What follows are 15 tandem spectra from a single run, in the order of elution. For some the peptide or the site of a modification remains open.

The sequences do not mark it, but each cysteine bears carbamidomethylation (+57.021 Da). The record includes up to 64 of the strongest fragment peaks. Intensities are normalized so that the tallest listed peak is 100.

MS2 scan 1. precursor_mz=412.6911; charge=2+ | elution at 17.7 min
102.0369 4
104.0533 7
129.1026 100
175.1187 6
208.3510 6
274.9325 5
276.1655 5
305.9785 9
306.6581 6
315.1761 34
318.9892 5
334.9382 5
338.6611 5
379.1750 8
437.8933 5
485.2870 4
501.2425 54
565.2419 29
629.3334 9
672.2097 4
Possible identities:
1. MKADGM[Oxidation]R (0.95)
Monoisotopic mass: 823.3680 Da
Matched intensity: 49%
Backbone bonds with an ion: 3 of 6
Ion assignments: {"104.05": "M immonium", "175.12": "y1", "315.18": "y3-CH4SO", "338.66": "y6-NH3²⁺", "379.18": "y3", "501.24": "y5-CH4SO", "565.24": "y5", "629.33": "y6-CH4SO"}

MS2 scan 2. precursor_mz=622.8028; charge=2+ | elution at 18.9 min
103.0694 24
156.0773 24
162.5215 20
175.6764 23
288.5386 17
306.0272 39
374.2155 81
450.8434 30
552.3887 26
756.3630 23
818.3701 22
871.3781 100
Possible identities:
1. AQARAEEDAQR (0.90)
Monoisotopic mass: 1243.5905 Da
Matched intensity: 53%
Backbone bonds with an ion: 3 of 10
Ion assignments: {"374.22": "y3", "756.36": "b7", "818.37": "y7", "871.38": "b8"}

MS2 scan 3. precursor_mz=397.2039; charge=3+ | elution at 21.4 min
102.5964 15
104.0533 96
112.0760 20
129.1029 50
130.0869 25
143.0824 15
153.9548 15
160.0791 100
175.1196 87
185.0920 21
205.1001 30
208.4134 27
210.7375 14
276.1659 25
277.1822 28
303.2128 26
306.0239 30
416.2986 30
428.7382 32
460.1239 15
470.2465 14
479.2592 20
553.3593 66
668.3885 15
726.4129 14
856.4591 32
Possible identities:
1. MTTSTDHLKR (0.99)
Monoisotopic mass: 1188.5921 Da
Matched intensity: 55%
Backbone bonds with an ion: 7 of 9
Ion assignments: {"104.05": "M immonium", "175.12": "y1", "205.10": "a2", "277.18": "y4²⁺", "303.21": "y2", "416.30": "y3", "428.74": "y7²⁺", "470.25": "y8-H2O²⁺", "479.26": "y8²⁺", "553.36": "y4", "668.39": "y5", "856.46": "y7"}

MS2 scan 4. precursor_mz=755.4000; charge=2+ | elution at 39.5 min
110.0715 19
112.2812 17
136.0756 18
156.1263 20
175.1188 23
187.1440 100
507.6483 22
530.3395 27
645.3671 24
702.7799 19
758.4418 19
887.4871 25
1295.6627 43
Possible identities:
1. TLSTGYEIDGGKLR (0.90)
Monoisotopic mass: 1508.7835 Da
Matched intensity: 74%
Backbone bonds with an ion: 6 of 13
Ion assignments: {"136.08": "Y immonium", "175.12": "y1", "187.14": "a2", "530.34": "y5", "645.37": "y6", "758.44": "y7", "887.49": "y8", "1295.66": "y12"}

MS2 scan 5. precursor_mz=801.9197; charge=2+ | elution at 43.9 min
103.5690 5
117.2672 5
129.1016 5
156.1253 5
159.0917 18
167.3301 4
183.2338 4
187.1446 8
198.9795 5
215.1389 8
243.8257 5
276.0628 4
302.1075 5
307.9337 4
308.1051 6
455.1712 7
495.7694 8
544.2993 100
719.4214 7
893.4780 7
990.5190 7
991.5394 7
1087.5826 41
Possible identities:
1. ITWDPPSSPVKGYR (0.90)
Monoisotopic mass: 1601.8202 Da
Matched intensity: 74%
Backbone bonds with an ion: 5 of 13
Ion assignments: {"159.09": "W immonium", "187.14": "a2", "215.14": "b2", "495.77": "y9²⁺", "544.30": "y10²⁺", "719.42": "y6", "893.48": "y8", "990.52": "y9", "1087.58": "y10"}

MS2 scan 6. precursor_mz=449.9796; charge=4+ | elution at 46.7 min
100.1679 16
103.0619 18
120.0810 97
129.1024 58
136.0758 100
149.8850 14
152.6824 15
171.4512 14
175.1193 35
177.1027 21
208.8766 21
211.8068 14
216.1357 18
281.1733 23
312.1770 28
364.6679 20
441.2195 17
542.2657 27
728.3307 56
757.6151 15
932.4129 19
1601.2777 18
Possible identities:
1. LPSKYLYGFGETEHR (0.90)
Monoisotopic mass: 1795.8893 Da
Matched intensity: 63%
Backbone bonds with an ion: 6 of 14
Ion assignments: {"120.08": "F immonium", "136.08": "Y immonium", "175.12": "y1", "216.14": "internal SK", "312.18": "y2", "364.67": "y6²⁺", "441.22": "y3", "542.27": "y4", "728.33": "y6", "932.41": "y8"}

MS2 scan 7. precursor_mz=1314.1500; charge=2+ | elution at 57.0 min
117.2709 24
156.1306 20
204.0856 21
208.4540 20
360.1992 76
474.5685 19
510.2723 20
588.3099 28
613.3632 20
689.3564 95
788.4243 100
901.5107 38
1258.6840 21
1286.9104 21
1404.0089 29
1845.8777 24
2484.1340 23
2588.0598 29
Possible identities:
1. GALNGQGALNSQEEEEVIVTEVGQR (0.90)
Monoisotopic mass: 2626.2835 Da
Matched intensity: 57%
Backbone bonds with an ion: 6 of 24
Ion assignments: {"360.20": "y3", "588.31": "y5", "689.36": "y6", "788.42": "y7", "901.51": "y8", "1845.88": "y16"}

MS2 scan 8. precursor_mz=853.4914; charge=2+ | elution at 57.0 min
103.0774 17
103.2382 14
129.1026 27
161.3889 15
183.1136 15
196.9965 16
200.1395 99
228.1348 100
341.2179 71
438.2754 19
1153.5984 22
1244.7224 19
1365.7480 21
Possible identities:
1. NIIVLDSDITAIYKK (0.90)
Monoisotopic mass: 1704.9662 Da
Matched intensity: 79%
Backbone bonds with an ion: 4 of 14
Ion assignments: {"129.10": "y1-H2O", "200.14": "a2", "228.13": "b2", "341.22": "b3", "438.28": "y3", "1153.60": "y10", "1365.75": "y12"}

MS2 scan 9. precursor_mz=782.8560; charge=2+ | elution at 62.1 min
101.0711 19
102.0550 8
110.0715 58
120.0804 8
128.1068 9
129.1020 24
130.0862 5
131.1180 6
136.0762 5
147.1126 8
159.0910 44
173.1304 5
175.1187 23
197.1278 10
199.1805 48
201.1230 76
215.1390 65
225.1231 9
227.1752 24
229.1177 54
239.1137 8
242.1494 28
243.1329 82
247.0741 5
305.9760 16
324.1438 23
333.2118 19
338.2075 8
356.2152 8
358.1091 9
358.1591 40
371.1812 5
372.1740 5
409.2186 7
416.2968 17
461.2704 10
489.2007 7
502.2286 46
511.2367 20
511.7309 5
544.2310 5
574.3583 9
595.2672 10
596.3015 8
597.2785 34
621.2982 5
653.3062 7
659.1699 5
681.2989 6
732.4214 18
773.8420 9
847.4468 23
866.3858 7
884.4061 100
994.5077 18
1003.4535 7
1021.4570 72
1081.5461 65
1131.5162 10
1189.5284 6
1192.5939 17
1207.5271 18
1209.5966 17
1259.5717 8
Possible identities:
1. DLEWHTWGMFSR (0.99)
Monoisotopic mass: 1563.6929 Da
Matched intensity: 51%
Backbone bonds with an ion: 7 of 11
Ion assignments: {"102.06": "E immonium", "110.07": "H immonium", "120.08": "F immonium", "159.09": "W immonium", "175.12": "y1", "201.12": "a2", "229.12": "b2", "239.11": "internal HT", "324.14": "internal WH", "358.16": "b3", "409.22": "y3", "502.23": "y8-H2O²⁺", "511.24": "y8²⁺", "544.23": "b4", "595.27": "y9-H2O²⁺", "597.28": "y5", "653.31": "a5", "681.30": "b5", "773.84": "precursor-H2O²⁺", "866.39": "y7-H2O", "884.41": "y7", "1003.45": "y8-H2O", "1021.46": "y8", "1189.53": "y9-H2O", "1207.53": "y9"}
Another precursor seems to contribute: ELLQSFDSALQSVK (2+), giving y1 147.11, b2 243.13, y3 333.21, b3 356.22, y4 461.27, y5 574.36, y7 732.42, y8 847.45, y10 1081.55

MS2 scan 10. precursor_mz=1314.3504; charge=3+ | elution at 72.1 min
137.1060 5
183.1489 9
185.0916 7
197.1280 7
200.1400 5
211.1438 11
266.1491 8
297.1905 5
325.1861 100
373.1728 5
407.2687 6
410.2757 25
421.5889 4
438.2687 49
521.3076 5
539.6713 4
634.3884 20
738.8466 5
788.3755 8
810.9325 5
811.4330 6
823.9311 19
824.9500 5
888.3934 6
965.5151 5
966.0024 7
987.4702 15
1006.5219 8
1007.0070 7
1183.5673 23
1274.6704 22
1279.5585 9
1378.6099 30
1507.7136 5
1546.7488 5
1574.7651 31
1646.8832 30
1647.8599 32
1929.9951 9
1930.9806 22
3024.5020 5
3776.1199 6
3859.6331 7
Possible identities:
1. IYDPNNNRYEVPVPLNIPSVPSSTPEGQLYDVLIK (0.60)
Ion assignments: {"325.19": "internal PLN", "373.17": "internal PSST", "407.27": "internal PVPL", "521.31": "internal PVPLN", "823.93": "y15²⁺", "965.52": "y18²⁺", "987.47": "b8", "1006.52": "b17²⁺", "1274.67": "b23-H2O²⁺", "1279.56": "b10", "1574.77": "b13", "1646.88": "y15", "1930.00": "y18"}

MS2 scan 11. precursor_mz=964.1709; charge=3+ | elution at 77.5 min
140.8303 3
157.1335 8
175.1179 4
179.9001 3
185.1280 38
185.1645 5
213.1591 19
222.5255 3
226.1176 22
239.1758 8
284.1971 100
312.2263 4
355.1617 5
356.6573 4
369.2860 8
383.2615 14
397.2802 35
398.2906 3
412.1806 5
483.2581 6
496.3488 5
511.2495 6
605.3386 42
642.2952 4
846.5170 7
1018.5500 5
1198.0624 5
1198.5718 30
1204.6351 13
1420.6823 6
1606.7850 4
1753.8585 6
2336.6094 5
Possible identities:
1. ALVLVPQEGVMFWTDWGDLKPGIYR (0.90)
Monoisotopic mass: 2889.4888 Da
Matched intensity: 79%
Backbone bonds with an ion: 11 of 24
Ion assignments: {"157.13": "a2", "175.12": "y1", "185.13": "b2", "185.16": "internal LV-CO", "213.16": "internal LV", "226.12": "internal PQ", "284.20": "b3", "312.23": "internal VLV", "355.16": "internal PQE", "369.29": "a4", "397.28": "b4", "412.18": "internal PQEG", "496.35": "b5", "511.25": "internal PQEGV", "605.34": "y5", "846.52": "y7", "1018.55": "y9", "1198.06": "y20²⁺", "1204.64": "y10", "1606.79": "y13", "1753.86": "y14"}

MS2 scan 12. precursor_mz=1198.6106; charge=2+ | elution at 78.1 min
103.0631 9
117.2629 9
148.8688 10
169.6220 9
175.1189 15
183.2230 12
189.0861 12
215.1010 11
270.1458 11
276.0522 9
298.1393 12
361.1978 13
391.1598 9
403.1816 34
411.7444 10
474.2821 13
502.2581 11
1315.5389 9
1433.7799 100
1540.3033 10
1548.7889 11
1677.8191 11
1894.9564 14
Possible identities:
1. STVDVAFQDPSAVYSELILWR (0.90)
Monoisotopic mass: 2395.2060 Da
Matched intensity: 67%
Backbone bonds with an ion: 8 of 20
Ion assignments: {"175.12": "y1", "189.09": "b2", "215.10": "internal VD", "270.15": "b3-H2O", "361.20": "y2", "391.16": "internal FQD", "403.18": "b4", "474.28": "y3", "1433.78": "y12", "1548.79": "y13", "1894.96": "y16"}

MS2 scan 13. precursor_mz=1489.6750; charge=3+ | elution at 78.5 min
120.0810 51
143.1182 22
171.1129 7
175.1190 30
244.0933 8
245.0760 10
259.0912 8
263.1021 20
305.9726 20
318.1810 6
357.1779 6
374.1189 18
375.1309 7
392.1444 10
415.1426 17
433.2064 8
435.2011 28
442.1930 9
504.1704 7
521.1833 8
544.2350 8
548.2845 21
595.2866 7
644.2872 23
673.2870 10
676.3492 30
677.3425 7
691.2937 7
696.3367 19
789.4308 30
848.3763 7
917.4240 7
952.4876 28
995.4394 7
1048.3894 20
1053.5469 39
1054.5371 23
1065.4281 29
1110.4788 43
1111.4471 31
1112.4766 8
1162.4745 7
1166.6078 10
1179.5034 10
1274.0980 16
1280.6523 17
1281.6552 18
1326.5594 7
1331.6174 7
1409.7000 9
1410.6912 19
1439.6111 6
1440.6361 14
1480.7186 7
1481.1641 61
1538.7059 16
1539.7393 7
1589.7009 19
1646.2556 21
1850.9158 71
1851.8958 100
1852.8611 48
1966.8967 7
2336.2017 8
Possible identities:
1. GLFDEEMNEILTDPSDDTKGFFDPNTEENLTYLQLMER (0.90)
Monoisotopic mass: 4466.0094 Da
Matched intensity: 53%
Backbone bonds with an ion: 16 of 37
Ion assignments: {"120.08": "F immonium", "143.12": "a2", "171.11": "b2", "175.12": "y1", "244.09": "internal NE", "245.08": "internal DE", "259.09": "internal EE", "263.10": "internal FD", "318.18": "b3", "357.18": "internal NEI", "374.12": "internal DEE", "375.13": "internal EMN", "392.14": "internal FDE", "415.14": "internal DPSD", "433.21": "b4", "435.20": "y3", "442.19": "internal PNTE", "544.24": "b5-H2O", "548.28": "y4", "644.29": "internal PSDDTK", "673.29": "b6-H2O", "676.35": "y5", "691.29": "b6", "789.43": "y6", "917.42": "y15-NH3²⁺", "952.49": "y7", "1048.39": "b9-NH3", "1053.55": "y8", "1065.43": "b9", "1166.61": "y9", "1280.65": "y10", "1281.66": "y10 isotope", "1409.70": "y11", "1850.92": "y15"}

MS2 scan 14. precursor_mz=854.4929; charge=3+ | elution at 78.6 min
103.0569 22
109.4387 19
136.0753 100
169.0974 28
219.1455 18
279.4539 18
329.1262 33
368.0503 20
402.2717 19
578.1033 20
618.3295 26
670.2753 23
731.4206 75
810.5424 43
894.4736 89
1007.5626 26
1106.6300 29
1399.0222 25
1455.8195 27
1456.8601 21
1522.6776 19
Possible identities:
1. HAQPALLYLVPACIGFPVLVALAK (0.90)
Monoisotopic mass: 2560.4604 Da
Matched intensity: 71%
Backbone bonds with an ion: 7 of 23
Ion assignments: {"136.08": "Y immonium", "169.10": "internal PA", "329.13": "internal PAC", "402.27": "y4", "618.33": "b6", "731.42": "b7", "810.54": "y8", "894.47": "b8", "1007.56": "b9", "1106.63": "b10", "1455.82": "y14"}

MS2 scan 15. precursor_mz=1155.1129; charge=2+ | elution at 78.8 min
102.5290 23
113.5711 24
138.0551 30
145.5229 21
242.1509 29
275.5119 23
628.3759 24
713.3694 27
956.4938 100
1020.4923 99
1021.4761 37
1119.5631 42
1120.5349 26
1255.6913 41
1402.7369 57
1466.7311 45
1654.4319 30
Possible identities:
1. GALLFNNIFSIVPAILM[Oxidation]GCSR (0.60)
Ion assignments: {"242.15": "b3", "713.37": "b7-NH3", "956.49": "y9-CH4SO", "1020.49": "y9", "1119.56": "y10", "1466.73": "y13"}

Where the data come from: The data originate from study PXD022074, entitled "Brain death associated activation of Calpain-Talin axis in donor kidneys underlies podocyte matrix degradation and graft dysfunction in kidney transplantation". The sample analysed here came from Homo sapiens. Recorded for this sample: run type: fraction series; material: kidney cortex biopsy, pooled; fraction: gel slice 03. Digestion protease: trypsin. The instrument used was Q Exactive HF.